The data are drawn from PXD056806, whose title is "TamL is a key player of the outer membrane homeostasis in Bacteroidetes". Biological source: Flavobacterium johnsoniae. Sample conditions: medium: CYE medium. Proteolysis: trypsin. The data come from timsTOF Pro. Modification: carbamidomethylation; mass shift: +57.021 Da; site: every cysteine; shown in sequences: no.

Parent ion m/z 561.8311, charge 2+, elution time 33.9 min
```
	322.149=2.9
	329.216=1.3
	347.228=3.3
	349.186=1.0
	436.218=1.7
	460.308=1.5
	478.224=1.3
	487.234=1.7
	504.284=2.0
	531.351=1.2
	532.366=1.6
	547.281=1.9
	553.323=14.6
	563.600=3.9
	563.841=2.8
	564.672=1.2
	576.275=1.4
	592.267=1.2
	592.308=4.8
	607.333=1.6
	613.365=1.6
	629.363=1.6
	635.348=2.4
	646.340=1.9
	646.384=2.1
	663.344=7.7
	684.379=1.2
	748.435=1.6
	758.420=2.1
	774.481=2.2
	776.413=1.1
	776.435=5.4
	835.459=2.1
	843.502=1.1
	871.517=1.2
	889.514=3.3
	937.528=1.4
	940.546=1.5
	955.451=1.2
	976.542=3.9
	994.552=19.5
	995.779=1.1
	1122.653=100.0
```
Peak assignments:
* 329.216 = y3-H2O
* 347.228 = y3
* 349.186 = b3
* 436.218 = b4
* 460.308 = y4
* 531.351 = y5
* 553.323 = precursor-NH3(2+)
* 592.308 = b6
* 635.348 = a7
* 663.344 = b7
* 748.435 = a8
* 758.420 = b8-H2O
* 774.481 = y8
* 776.435 = b8
* 889.514 = b9
* 937.528 = y9
* 976.542 = b10
* 994.552 = y10
* 1122.653 = precursor
Proposed peptide: KGYSGVAILSK, near certain
Modifications: none | Elemental formula: C51H87N13O15 | Mass error: +2.8 ppm | Intensity explained: 81% | Backbone bonds with an ion: 9 of 10 | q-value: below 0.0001